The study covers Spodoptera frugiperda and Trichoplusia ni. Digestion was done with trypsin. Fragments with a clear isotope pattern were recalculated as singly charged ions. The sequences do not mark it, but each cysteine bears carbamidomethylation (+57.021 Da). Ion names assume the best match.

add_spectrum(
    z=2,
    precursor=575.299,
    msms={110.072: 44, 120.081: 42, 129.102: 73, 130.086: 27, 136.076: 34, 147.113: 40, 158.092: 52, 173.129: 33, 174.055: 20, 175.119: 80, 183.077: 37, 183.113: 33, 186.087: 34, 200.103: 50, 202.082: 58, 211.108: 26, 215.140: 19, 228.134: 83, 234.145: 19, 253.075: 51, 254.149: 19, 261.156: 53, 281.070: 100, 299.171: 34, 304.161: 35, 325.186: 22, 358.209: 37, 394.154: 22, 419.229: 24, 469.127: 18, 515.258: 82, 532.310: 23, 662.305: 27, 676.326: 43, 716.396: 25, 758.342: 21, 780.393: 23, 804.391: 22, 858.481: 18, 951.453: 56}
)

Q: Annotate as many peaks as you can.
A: y1-H2O = 129.102 | y1-NH3 = 130.086 | y1 = 147.113 | b2-NH3 = 211.108 | b2 = 228.134 | y2 = 234.145 | b3 = 299.171 | y4 = 419.229 | y5 = 532.310 | y7-CH4SO = 716.396 | y7 = 780.393

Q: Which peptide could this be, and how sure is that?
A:
1) LNAATM[Oxidation]LGQSK - 0.99

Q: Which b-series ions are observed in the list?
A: b2 and b3.

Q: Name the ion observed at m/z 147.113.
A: m/z 147.113 is y1: the last residue (K), charge 1+.

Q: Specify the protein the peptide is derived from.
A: Multifunctional fusion protein (LOC118262586, A0A9R0EFD5, Spodoptera frugiperda), residues 144 to 154; number of other genes with the same peptide: 1.

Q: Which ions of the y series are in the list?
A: y1, y2, y4, y5 and y7.